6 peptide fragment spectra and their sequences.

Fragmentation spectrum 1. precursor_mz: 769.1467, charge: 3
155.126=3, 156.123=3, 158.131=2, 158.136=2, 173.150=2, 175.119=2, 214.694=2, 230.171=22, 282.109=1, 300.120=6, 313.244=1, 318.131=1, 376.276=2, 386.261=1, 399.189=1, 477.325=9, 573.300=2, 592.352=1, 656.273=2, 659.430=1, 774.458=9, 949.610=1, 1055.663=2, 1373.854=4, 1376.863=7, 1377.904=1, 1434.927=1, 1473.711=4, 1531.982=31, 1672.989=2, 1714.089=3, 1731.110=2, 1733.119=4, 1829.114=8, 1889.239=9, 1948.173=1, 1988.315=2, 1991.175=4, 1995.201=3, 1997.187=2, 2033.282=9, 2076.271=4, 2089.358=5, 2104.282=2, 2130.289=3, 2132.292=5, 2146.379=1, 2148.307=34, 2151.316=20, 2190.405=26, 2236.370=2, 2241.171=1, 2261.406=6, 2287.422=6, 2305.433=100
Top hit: DTTVK(tmt)PGAK(tmt)K(tmt)DTK(tmt)
Probability: 99%
Next best: -
Error: -0.2 ppm
Backbone bonds with an ion: 11 of 12
Measured neutral mass: 2304.418 Da
Fragment annotation:
- 230.171: whole tag
- 300.120: b3-H2O
- 318.131: b3
- 376.276: y1
- 399.189: b4-H2O
- 477.325: y2
- 592.352: y3
- 659.430: internal TTVK(tmt)
- 774.458: b5
- 949.610: y4
- 1055.663: internal PGAK(tmt)K(tmt)D
- 1377.904: y6
- 1434.927: y7
- 1531.982: y8
- 1714.089: b10
- 1829.114: b11
- 1889.239: y9
- 1988.315: y10
- 2089.358: y11
- 2190.405: y12
- 2305.433: prec

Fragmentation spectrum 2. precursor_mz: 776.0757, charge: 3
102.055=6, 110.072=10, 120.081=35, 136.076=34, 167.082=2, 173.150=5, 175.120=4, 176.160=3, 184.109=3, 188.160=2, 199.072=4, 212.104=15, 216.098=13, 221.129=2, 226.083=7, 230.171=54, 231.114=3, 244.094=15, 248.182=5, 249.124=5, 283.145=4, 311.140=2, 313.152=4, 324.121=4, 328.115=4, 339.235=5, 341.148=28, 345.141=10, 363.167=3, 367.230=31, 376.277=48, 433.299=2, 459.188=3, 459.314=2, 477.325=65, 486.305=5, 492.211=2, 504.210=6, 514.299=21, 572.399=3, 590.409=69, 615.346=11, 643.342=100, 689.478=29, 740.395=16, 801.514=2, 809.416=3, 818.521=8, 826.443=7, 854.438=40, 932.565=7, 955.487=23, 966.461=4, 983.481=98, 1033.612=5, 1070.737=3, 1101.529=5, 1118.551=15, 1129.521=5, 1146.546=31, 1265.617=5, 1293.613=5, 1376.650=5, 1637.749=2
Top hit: (tmt)-HFEPNEYFTNEVLTK(tmt)
Probability: 99%
Next best: -
Error: +0.2 ppm
Backbone bonds with an ion: 14 of 14
Measured neutral mass: 2325.205 Da
Fragment annotation:
- 102.055: immonium E
- 110.072: immonium H
- 120.081: immonium F
- 136.076: immonium Y
- 184.109: internal PN-CO
- 212.104: internal PN
- 216.098: internal TN
- 221.129: internal FT-CO
- 226.083: internal NE-H2O
- 230.171: whole tag
- 231.114: internal FT-H2O
- 244.094: internal NE
- 249.124: internal FT
- 283.145: internal YF-CO
- 311.140: internal YF
- 339.235: a1
- 341.148: internal EPN
- 345.141: internal TNE
- 363.167: internal FTN
- 367.230: b1
- 376.277: y1
- 459.314: y2-H2O
- 477.325: y2
- 486.305: a2
- 492.211: internal FTNE
- 504.210: internal PNEY
- 514.299: b2
- 572.399: y3-H2O
- 590.409: y3
- 615.346: a3
- 643.342: b3
- 689.478: y4
- 740.395: b4
- 818.521: y5
- 826.443: a5
- 854.438: b5
- 932.565: y6
- 955.487: a6
- 966.461: b6-NH3
- 983.481: b6
- 1033.612: y7
- 1118.551: a7
- 1129.521: b7-NH3
- 1146.546: b7
- 1265.617: a8
- 1293.613: b8
- 1376.650: b9-H2O
- 1637.749: b11

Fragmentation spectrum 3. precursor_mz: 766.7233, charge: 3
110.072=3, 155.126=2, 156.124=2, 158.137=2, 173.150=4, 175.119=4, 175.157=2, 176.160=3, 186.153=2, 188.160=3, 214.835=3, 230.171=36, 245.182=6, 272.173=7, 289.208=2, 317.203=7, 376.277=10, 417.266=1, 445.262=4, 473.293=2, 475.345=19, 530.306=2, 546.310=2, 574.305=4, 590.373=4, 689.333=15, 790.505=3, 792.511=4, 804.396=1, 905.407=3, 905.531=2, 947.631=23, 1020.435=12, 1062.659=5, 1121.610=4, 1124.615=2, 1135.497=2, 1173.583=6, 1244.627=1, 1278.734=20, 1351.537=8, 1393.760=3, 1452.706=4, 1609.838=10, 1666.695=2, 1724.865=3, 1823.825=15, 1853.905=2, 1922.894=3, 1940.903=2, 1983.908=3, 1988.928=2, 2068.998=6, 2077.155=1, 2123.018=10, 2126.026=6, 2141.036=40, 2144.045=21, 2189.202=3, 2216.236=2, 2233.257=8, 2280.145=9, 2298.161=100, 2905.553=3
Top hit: (tmt)-SQEDSEDSEDK(tmt)DVK(tmt)
Probability: 99%
Next best: -
Error: +0.1 ppm
Backbone bonds with an ion: 11 of 13
Measured neutral mass: 2297.148 Da
Fragment annotation:
- 230.171: whole tag
- 289.208: a1
- 317.203: b1
- 376.277: y1
- 417.266: a2
- 445.262: b2
- 475.345: y2
- 546.310: a3
- 574.305: b3
- 590.373: y3
- 689.333: b4
- 905.407: b6
- 947.631: y4
- 1020.435: b7
- 1062.659: y5
- 1278.734: y7
- 1351.537: b10
- 1393.760: y8
- 1609.838: y10
- 1724.865: y11
- 1823.825: b12
- 1853.905: y12
- 1922.894: b13
- 2298.161: prec

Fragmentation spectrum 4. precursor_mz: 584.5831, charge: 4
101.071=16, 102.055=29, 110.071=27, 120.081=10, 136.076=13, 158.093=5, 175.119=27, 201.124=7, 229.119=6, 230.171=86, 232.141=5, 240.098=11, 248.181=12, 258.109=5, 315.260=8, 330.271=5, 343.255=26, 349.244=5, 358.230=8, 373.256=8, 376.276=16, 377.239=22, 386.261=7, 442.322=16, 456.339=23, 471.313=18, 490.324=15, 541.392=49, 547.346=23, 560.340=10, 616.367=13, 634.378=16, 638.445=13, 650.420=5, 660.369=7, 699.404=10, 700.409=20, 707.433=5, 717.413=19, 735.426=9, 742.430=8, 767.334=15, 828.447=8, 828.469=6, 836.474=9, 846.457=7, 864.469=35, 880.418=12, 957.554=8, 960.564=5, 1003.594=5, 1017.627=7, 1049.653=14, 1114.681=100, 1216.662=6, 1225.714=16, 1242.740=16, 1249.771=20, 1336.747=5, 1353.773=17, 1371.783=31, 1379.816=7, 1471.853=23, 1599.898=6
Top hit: (tmt)-FLGSTEVEQPK(tmt)GTEVVR selected as M+1
Probability: 99%
Next best: -
Backbone bonds with an ion: 13 of 16
Measured neutral mass: 2334.303 Da (M+1 peak)
Fragment annotation:
- 101.071: immonium Q
- 102.055: immonium E
- 120.081: immonium F
- 158.093: y1-NH3
- 175.119: y1
- 201.124: internal EV-CO
- 229.119: internal EV
- 230.171: whole tag
- 240.098: internal EQ-H2O
- 258.109: internal EQ
- 349.244: a1
- 373.256: y3
- 377.239: b1
- 490.324: b2
- 547.346: b3
- 616.367: b4-H2O
- 634.378: b4
- 660.369: y6
- 707.433: a5
- 717.413: b5-H2O
- 735.426: b5
- 742.430: internal PK(tmt)GTE
- 836.474: a6
- 846.457: b6-H2O
- 864.469: b6
- 1017.627: y7
- 1114.681: y8
- 1225.714: y9-NH3
- 1242.740: y9
- 1353.773: y10-H2O
- 1371.783: y10
- 1599.898: y12

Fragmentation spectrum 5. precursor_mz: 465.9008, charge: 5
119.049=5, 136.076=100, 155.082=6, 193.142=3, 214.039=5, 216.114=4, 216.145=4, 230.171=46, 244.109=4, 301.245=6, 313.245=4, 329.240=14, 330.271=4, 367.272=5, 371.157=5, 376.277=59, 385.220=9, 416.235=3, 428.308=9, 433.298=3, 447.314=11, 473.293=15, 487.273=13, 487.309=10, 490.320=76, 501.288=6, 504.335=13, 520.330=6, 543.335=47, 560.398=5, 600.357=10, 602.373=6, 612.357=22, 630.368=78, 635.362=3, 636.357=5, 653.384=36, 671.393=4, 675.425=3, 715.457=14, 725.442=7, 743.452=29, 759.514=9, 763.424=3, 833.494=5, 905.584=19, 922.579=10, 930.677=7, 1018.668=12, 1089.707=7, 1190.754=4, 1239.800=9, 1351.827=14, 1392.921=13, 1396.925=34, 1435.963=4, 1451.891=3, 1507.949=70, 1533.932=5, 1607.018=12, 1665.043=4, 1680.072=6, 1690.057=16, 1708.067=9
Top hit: (tmt)-ATK(tmt)YLK(tmt)DVTLQK(tmt) selected as M+1
Probability: 99%
Next best: -
Backbone bonds with an ion: 9 of 11
Measured neutral mass: 2324.468 Da (M+1 peak)
Fragment annotation:
- 136.076: immonium Y
- 230.171: whole tag
- 376.277: y1
- 487.309: y2-NH3
- 504.335: y2
- 675.425: y11+++
- 759.514: b3
- 922.579: b4
- 1392.921: b6
- 1507.949: b7
- 1607.018: b8
- 1680.072: a9
- 1690.057: b9-H2O
- 1708.067: b9

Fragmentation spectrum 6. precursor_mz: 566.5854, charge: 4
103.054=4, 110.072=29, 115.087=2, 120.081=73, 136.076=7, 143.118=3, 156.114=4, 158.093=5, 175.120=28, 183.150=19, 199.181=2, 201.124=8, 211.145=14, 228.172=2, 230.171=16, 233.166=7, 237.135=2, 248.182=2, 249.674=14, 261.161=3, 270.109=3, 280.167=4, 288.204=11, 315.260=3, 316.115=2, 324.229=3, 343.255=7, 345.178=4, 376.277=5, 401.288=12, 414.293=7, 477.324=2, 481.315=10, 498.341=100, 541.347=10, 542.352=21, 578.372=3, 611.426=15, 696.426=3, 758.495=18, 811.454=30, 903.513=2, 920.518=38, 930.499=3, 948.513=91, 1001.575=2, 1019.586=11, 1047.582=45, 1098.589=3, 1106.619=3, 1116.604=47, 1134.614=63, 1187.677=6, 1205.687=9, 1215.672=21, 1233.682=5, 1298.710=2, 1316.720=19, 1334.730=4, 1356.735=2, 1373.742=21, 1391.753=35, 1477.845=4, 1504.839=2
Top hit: (tmt)-IAQPGDHVSVTGIFLPILR selected as M+1
Probability: 99%
Next best: -
Backbone bonds with an ion: 17 of 18
Measured neutral mass: 2262.312 Da (M+1 peak)
Fragment annotation:
- 110.072: immonium H
- 120.081: immonium F
- 158.093: y1-NH3
- 175.120: y1
- 183.150: internal LP-CO
- 201.124: internal VT
- 211.145: internal LP
- 230.171: whole tag
- 233.166: internal IF-CO
- 237.135: internal HV
- 249.674: y4++
- 261.161: internal IF
- 270.109: internal PGD
- 288.204: y2
- 315.260: a1
- 324.229: internal LPI
- 343.255: b1
- 345.178: internal SVTG
- 401.288: y3
- 414.293: b2
- 481.315: y4-NH3
- 498.341: y4
- 542.352: b3
- 611.426: y5
- 696.426: b5
- 758.495: y6
- 811.454: b6
- 920.518: a7
- 930.499: b7-H2O
- 948.513: b7
- 1019.586: a8
- 1047.582: b8
- 1106.619: a9
- 1116.604: b9-H2O
- 1134.614: b9
- 1205.687: a10
- 1215.672: b10-H2O
- 1233.682: b10
- 1316.720: b11-H2O
- 1334.730: b11
- 1373.742: b12-H2O
- 1391.753: b12
- 1504.839: b13

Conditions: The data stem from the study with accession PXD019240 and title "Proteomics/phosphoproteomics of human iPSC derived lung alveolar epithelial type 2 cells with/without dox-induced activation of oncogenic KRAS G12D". Species of origin: Homo sapiens. Digestion protease: trypsin. The instrument used was Q Exactive HF-X. Where isotope peaks gave a fragment's charge, it was converted to its singly charged m/z.